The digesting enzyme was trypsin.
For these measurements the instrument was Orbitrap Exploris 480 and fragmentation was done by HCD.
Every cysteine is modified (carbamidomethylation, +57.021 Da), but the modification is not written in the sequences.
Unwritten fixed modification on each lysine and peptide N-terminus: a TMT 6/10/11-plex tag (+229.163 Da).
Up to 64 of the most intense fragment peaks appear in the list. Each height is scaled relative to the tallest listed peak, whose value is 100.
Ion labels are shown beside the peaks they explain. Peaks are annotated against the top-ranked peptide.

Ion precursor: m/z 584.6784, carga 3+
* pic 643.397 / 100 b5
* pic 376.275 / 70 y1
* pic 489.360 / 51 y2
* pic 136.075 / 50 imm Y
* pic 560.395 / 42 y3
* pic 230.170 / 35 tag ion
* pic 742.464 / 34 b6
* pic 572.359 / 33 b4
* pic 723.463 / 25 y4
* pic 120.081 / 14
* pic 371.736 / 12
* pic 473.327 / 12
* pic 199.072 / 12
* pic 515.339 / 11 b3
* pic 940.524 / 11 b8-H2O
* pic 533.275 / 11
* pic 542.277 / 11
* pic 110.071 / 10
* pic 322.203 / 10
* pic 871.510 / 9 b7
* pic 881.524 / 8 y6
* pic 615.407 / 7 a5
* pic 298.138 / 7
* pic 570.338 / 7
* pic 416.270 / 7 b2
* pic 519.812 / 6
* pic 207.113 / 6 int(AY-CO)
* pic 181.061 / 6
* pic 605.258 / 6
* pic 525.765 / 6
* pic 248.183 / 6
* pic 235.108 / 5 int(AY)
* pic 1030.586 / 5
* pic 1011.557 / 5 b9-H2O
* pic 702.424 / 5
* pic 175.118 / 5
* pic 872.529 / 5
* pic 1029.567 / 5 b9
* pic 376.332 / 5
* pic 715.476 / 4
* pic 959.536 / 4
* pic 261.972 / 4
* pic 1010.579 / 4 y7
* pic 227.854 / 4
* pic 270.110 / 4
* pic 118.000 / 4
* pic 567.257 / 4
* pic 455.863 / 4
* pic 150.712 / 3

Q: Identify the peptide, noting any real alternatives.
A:
1. SVVGAVESAYAIK - 0.90

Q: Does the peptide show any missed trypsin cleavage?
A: None were missed.

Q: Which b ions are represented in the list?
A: b2, b3, b4, b5, b6, b7 and b9.

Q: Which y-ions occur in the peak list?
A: y1, y2, y3, y4, y6 and y7.